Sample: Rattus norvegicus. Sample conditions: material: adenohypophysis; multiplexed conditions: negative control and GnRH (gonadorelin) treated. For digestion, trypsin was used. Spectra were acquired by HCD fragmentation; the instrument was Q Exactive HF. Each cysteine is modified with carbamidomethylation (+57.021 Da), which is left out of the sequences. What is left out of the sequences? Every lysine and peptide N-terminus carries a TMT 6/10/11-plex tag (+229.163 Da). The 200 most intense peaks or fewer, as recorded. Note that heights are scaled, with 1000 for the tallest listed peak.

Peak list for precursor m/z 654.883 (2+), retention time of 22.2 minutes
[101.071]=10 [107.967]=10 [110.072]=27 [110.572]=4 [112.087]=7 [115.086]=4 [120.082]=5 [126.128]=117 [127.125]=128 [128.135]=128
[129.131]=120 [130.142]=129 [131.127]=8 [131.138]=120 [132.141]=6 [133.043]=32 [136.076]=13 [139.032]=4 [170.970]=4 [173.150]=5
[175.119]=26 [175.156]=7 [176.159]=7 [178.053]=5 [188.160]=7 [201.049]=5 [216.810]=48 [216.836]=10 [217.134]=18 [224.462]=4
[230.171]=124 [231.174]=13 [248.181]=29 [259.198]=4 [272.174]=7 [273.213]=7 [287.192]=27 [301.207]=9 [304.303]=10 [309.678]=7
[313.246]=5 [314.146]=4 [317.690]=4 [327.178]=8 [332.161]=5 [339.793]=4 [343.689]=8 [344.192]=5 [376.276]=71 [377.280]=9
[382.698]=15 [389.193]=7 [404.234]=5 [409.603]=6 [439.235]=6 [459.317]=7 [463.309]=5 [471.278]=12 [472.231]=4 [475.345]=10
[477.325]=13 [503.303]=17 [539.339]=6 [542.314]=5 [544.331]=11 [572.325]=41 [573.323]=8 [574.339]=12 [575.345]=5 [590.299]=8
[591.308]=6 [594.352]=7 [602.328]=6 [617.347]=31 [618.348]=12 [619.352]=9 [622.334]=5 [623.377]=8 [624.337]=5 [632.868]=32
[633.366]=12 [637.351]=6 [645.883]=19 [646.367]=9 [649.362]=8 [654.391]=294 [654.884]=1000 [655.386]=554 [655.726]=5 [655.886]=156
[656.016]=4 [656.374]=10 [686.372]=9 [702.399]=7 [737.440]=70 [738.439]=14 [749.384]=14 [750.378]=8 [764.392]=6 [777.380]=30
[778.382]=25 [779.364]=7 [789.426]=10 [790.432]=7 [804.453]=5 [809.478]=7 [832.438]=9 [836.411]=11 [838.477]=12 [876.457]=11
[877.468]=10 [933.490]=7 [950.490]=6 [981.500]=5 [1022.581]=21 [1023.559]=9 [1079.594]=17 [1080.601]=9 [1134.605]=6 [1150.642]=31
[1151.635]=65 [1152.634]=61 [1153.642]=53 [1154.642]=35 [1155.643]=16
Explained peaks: 376.276 [y1+], 477.325 [y2+], 737.440 [y4+], 1022.581 [y7+], 287.192 [b1+], 471.278 [b3+], 572.325 [b4+], 832.438 [b6+], 933.490 [b7+], 459.317 [y2-H2O+], 259.198 [a1+], 544.331 [a4+], 645.883 [precursor-H2O++], 646.367 [precursor-NH3++], 654.884 [precursor++], 136.076 [Imm-Y], 230.171 [intact tag], 126.128 [reporter ion], 127.125 [reporter ion], 128.135 [reporter ion], 129.131 [reporter ion], 130.142 [reporter ion], 131.138 [reporter ion], 132.141 [reporter ion 13C], 231.174 [intact tag 13C], 377.280 [y1+ 13C], 573.323 [b4+ 13C], 655.386 [precursor++ 13C], 655.886 [precursor++ 13C2], 738.439 [y4+ 13C]
Sequence: GPSTPYTK
Probability: 95%
Mods: only the fixed ones
Calculated mass: 1307.7491 Da
Bond coverage: 5 of 7
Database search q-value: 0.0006
Order not fixed by the main ion series: P2-S3, P5-Y6